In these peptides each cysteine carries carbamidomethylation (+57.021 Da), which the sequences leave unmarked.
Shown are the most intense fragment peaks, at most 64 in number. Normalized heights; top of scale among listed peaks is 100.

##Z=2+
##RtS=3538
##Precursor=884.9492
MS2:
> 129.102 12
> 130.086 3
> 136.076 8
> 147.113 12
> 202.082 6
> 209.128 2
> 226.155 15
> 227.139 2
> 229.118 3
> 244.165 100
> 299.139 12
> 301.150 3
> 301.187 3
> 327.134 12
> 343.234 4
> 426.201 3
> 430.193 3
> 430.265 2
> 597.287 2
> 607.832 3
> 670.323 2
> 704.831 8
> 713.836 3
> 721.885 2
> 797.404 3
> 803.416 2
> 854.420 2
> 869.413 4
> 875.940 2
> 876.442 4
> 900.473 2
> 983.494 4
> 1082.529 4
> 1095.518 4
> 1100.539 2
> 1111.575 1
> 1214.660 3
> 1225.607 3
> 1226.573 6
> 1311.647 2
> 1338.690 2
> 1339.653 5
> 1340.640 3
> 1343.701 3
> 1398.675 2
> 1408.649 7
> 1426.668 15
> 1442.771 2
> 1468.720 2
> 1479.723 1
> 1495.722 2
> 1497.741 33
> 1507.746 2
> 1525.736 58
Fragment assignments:
y1	147.113
y2	244.165
y3	343.234
y4	430.265
y8	900.473
y11	1214.660
y11++	607.832
y12	1343.701
y13	1442.771
y13++	721.885
y14++	803.416
b2	327.134
b3	426.201
b7	869.413
b9	1095.518
b10	1226.573
b11	1339.653
b11++	670.323
b12	1426.668
b12++	713.836
b13	1525.736
y1-H2O	129.102
y1-NH3	130.086
y2-H2O	226.155
y2-NH3	227.139
b12-H2O	1408.649
b12-H2O++	704.831
b13-H2O	1507.746
a2	299.139
a11	1311.647
a12	1398.675
a13	1497.741
p-H2O++	875.940
p-NH3++	876.442
internal VE	229.118
Imm-Y	136.076
Hits:
1) YYVEGTRPEMLSVPK, probability 99%
Modifications: none; Molecular formula: C80H125N19O24S; Calculated monoisotopic mass: 1767.8866 Da; Explained intensity: 88%; Backbone bonds with an ion: 11 of 14; Neutral mass: 1767.884 Da; Order not fixed by the main ion series: G5-R7, P8-E9

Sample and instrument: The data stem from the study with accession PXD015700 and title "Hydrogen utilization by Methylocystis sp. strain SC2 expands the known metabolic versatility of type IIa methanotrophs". The sample was sourced from Methylocystis hydrogenophila. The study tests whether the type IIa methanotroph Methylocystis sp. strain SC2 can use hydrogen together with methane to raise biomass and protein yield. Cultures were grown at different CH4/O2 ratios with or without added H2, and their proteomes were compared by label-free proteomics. enzyme=trypsin. Data were collected on Q Exactive.